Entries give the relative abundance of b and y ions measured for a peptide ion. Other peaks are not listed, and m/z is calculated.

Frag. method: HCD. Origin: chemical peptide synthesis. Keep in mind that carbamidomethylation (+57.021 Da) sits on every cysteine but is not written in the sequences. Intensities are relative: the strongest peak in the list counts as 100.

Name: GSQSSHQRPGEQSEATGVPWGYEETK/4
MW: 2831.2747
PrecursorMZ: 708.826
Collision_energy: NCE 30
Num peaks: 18
147.1128 2 y1
248.1605 7 y2
505.2349 97 y8 2+
506.2457 20 y4
584.2423 2 b6
640.2924 5 b12 2+
669.3090 5 y5
683.8083 6 b13 2+
712.3009 2 b7
726.3304 34 y6
748.3297 22 b14 2+
783.8482 16 b15 2+
819.3669 2 b23 3+
834.3721 10 b16 2+
862.8828 100 b17 2+
868.4020 6 b8
912.4098 76 y7
1009.4625 65 y8

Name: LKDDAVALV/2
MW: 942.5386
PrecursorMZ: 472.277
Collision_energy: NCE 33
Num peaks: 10
118.0863 100 y1
231.1703 52 y2
242.1863 10 b2
357.2133 14 b3
472.2402 15 b4
543.2773 32 b5
642.3457 48 b6
713.3828 96 b7
826.4669 17 b8
830.4618 6 y8

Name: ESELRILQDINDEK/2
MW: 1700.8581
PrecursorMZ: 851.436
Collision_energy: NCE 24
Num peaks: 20
147.1128 26 y1
276.1554 100 y2
391.1823 19 y3
505.2253 26 y4
618.3093 59 y5
678.8777 52 y11 2+
713.8622 4 b12 2+
728.3937 7 b6
733.3363 22 y6
778.3835 7 b13 2+
786.9150 30 y13 2+
841.4778 19 b7
861.3948 7 y7
969.5364 30 b8
974.4789 7 y8
1084.5634 70 b9
1197.6473 22 b10
1311.6903 7 b11
1426.7173 56 b12
1555.7599 15 b13

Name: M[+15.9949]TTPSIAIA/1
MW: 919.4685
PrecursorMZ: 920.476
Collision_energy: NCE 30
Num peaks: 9
203.1390 3 y2
249.0903 100 b2
350.1380 37 b3
534.2228 12 b5
571.3450 51 y6
647.3069 10 b6
718.3440 17 b7
773.4404 3 y8
831.4280 5 b8

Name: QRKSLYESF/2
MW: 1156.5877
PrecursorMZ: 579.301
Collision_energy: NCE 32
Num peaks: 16
166.0863 87 y1
253.1183 100 y2
285.1670 9 b2
382.1609 6 y3
388.7243 9 b6 2+
413.2619 6 b3
453.2456 25 b7 2+
496.7616 40 b8 2+
500.2939 9 b4
515.2719 2 y8 2+
545.2242 3 y4
613.3780 40 b5
776.4413 60 b6
873.4352 3 y7
905.4839 80 b7
992.5160 12 b8

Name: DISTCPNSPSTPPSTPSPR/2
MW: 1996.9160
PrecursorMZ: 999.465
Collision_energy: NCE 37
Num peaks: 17
175.1190 4 y1
229.1183 31 b2
272.1717 7 y2
316.1503 9 b3
417.1980 2 b4
456.2565 26 y4
557.3042 5 y5
644.3362 3 y6
741.3890 13 y7
838.4418 100 y8
939.4894 9 y9
1026.5215 9 y10
1123.5742 69 y11
1210.6062 14 y12
1324.6492 4 y13
1421.7019 45 y14
1581.7325 3 y15

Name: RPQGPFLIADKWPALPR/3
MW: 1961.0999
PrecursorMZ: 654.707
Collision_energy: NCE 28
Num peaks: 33
175.1190 2 y1
254.1611 1 b2
272.1717 6 y2
277.1765 4 y5 2+
370.2161 8 y6 2+
385.2558 2 y3
398.7269 11 b7 2+
434.2636 9 y7 2+
455.2689 6 b8 2+
456.2929 4 y4
490.7874 3 b9 2+
491.7771 2 y8 2+
527.2957 4 y9 2+
548.3009 2 b10 2+
553.3456 100 y5
583.8376 3 y10 2+
612.3484 7 b11 2+
640.3797 1 y11 2+
683.3624 9 b6
705.3881 34 b12 2+
739.4250 34 y6
753.9144 1 b13 2+
796.4464 21 b7
845.9750 1 b15 2+
867.5200 4 y7
903.5067 1 y16 2+
909.5305 13 b8
980.5676 11 b9
982.5469 8 y8
1053.5840 8 y9
1095.5946 17 b10
1166.6681 1 y10
1223.6896 9 b11

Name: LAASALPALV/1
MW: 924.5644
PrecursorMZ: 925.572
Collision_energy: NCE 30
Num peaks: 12
185.1284 9 b2
231.1703 23 y2
256.1656 8 b3
302.2074 5 y3
343.1976 23 b4
399.2602 100 y4
414.2347 64 b5
512.3442 13 y5
527.3188 19 b6
624.3715 6 b7
695.4086 9 b8
808.4927 3 b9

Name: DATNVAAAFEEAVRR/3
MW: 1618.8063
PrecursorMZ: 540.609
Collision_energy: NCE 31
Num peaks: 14
175.1190 7 y1
187.0713 22 b2
288.1190 7 b3
315.6877 2 y5 2+
402.1619 4 b4
453.7432 4 y7 2+
489.2618 11 y8 2+
501.2303 4 b5
501.3256 2 y4
524.7803 33 y9 2+
560.2989 100 y10 2+
609.8331 35 y11 2+
666.8546 38 y12 2+
717.3784 35 y13 2+